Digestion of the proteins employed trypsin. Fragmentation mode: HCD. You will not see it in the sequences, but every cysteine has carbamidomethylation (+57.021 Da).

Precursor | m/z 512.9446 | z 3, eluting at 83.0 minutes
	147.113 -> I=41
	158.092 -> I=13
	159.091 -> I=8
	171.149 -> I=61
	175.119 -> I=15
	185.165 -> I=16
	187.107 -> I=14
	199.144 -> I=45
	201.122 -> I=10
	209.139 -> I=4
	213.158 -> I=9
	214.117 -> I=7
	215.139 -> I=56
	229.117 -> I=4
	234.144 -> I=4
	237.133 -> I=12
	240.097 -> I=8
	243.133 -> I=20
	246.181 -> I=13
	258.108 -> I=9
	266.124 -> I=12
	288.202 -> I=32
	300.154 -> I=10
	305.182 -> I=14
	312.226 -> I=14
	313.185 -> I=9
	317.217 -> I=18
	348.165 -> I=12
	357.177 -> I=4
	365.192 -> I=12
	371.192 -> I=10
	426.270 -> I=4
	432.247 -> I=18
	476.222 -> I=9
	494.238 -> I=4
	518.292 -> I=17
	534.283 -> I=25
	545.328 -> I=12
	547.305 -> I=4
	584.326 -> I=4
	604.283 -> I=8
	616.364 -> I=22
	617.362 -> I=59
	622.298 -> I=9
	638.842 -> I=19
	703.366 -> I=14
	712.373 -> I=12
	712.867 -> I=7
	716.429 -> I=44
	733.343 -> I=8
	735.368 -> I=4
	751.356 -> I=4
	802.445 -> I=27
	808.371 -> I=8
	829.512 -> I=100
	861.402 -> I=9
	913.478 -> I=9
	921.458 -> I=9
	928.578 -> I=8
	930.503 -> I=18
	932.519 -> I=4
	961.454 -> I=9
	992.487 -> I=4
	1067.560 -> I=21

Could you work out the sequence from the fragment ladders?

Neutral mass 1535.812 Da (precursor m/z 512.9446, 3+).

y series, reading in from the C-terminus, initial value water plus a proton (19.018):
y1 147.113: +128.095 = K
y2 246.181: +99.068 = V
y3 317.217: +71.036 = A
y4 432.247: +115.030 = D
y5 545.328: +113.081 = L/I
y6 616.364: +71.036 = A
y7 802.445: +186.081 = W
y8 930.503: +128.058 = Q
y9 1067.560: +137.057 = H
Subtracting the last y ion from MH+: 469.26 = residues not identified by this step

Take a proton (1.007) as the start and read the b series from the N-terminus:
b2 243.133: +242.126 = perhaps E + L/I, or K + N (order unknown)
b3 371.192: +128.059 = Q
b? 921.458: +550.266 = residues not identified by this step
b? 992.487: +71.029 = A

Between the cleavages of b 371.192 and y 1067.560, by the precursor mass: 99.07 = V

Putting the steps together: <242.126>QVHQWALDAVK. This is not a full sequence. L = Leu or Ile.

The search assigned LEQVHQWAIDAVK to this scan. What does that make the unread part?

- LE: calculated 242.127, observed 242.126
Peptide mass: 1535.810 Da (calculated).

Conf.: 99%
Fragment assignments:
y1 147.113
y2 246.181
y3 317.217
y4 432.247
y5 545.328
y6 616.364
y7 802.445
y8 930.503
y9 1067.560
y9²⁺ 534.283
y12²⁺ 712.373
b2 243.133
b3 371.192
b7 921.458
b8 992.487
y8-NH3 913.478
y11-H2O²⁺ 638.842
y12-H2O²⁺ 703.366
a2 215.139
internal-AID 300.154
internal-EQV 357.177
internal-QVH 365.192
internal-EQVH 494.238
imm(W) 159.091